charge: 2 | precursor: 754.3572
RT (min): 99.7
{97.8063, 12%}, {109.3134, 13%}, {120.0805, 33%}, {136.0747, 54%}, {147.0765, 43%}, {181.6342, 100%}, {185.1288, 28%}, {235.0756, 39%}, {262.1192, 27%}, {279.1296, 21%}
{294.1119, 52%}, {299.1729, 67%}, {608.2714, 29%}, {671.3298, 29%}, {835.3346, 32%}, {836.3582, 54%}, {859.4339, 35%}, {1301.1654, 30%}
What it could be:
- ALNFINPDELSM(+15.99)Q (probable, 85%)
Modified residues: oxidation on M12; Mass error: -1.7 ppm; Intensity explained: 32%; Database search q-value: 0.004; Cleavage: one end was not made by the enzyme; Order taken from the database: A1-L2, F4-S11
Labelled peaks:
mz,ion
120.0805,immonium F
147.0765,y1
185.1288,b2
294.1119,y2
299.1729,b3

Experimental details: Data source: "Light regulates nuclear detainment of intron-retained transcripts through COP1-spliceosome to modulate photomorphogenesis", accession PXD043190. The sample material stems from Arabidopsis thaliana. Experimental condition: genotype: DCS1 overexpression (YFP tag); treatment: immunoprecipitation bait DCS1 (YFP tag). The peptides result from digestion with trypsin. The peptide ions were fragmented by HCD; the mass spectrometer was Orbitrap Fusion.